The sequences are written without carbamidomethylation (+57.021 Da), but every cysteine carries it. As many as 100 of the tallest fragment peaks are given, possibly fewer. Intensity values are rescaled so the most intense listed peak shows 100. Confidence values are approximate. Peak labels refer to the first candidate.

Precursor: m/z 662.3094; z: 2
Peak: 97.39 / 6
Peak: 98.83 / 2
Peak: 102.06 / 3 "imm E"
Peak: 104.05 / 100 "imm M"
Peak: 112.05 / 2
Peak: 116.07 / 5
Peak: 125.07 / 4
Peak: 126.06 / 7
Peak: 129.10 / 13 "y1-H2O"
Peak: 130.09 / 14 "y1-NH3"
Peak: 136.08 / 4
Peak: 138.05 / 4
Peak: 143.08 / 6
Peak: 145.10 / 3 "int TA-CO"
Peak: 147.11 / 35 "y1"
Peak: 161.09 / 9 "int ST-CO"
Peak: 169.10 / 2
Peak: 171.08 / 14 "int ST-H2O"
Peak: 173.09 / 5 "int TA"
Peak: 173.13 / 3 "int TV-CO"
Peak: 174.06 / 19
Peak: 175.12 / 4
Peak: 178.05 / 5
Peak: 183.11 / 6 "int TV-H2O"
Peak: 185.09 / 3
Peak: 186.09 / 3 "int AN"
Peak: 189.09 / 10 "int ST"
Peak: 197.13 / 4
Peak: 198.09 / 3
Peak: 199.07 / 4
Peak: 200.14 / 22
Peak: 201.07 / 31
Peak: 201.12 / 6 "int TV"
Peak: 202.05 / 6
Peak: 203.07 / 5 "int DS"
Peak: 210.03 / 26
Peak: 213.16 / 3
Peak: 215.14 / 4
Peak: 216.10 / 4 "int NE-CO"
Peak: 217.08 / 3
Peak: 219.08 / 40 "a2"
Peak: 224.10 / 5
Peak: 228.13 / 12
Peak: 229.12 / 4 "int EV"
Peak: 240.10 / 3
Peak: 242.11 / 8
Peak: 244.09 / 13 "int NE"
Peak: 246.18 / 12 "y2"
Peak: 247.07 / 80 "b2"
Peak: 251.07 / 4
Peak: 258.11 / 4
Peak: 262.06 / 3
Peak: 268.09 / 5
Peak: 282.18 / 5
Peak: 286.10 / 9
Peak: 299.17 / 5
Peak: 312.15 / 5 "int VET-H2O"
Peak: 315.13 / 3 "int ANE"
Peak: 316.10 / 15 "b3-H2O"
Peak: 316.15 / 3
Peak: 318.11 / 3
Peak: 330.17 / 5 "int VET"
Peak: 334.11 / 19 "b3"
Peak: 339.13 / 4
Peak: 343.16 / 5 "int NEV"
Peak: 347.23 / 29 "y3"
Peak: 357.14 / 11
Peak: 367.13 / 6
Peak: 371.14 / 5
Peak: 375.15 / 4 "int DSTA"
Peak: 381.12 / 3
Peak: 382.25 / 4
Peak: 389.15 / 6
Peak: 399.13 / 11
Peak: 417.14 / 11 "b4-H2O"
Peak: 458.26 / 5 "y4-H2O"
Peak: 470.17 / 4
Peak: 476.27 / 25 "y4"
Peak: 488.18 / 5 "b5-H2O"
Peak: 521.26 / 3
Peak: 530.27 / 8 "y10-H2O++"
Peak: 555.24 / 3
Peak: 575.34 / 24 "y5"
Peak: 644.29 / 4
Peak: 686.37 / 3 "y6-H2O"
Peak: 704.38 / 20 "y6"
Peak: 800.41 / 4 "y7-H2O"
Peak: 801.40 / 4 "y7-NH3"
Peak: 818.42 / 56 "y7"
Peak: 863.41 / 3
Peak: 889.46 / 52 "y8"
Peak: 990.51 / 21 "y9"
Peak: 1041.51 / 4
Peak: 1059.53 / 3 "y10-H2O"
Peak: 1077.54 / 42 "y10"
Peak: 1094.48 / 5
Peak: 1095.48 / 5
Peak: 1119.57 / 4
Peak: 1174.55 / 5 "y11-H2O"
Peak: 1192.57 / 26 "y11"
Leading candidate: MDSTANEVETVK
Estimated confidence: very strong, 99%
Could also be: none close
Modifications: none
Molecular formula: C53H90N14O23S
Precursor error: +1.4 ppm
Intensity explained: 70%
Protein's organism: Porites lobata
Observed mass: 1322.604 Da
Order not fixed by the main ion series: none

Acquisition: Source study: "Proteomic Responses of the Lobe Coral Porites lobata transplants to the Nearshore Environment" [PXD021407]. Sample species: Porites lobata. The sample: material: coral fragment; extract: host S9 post-mitochondrial protein fraction, tryptic digest. The protein sample was treated with trypsin for digestion. Measured on Q Exactive (HCD).